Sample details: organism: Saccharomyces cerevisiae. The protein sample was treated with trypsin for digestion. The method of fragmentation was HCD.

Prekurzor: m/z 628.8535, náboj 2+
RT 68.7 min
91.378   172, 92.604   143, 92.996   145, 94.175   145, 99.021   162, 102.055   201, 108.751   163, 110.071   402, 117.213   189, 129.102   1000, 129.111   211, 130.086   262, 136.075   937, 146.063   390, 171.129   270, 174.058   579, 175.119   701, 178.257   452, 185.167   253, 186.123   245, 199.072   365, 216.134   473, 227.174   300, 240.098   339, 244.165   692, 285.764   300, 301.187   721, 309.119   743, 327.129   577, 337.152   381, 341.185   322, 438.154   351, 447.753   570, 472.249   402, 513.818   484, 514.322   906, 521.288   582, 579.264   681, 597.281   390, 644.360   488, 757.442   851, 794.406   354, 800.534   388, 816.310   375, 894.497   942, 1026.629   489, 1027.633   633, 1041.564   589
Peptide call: SKFHLTIEGPK (prob. 99%)
Mods: none
Molecular formula: C58H93N15O16
Precursor error: -0.0 ppm
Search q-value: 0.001
Order not shown by the fragments: S1-K2, T6-E8, P10-K11
Peak annotations: y2 +PK at 244.165, y3 +G at 301.187, y6 +TIE at 644.360, y7 +L at 757.442, y8 +H at 894.497, y8(2+) at 447.753, y9 +F at 1041.564, y9(2+) at 521.288, b2 +SK at 216.134, y1-H2O at 129.102, y1-NH3 at 130.086, Imm-E at 102.055, Imm-H at 110.071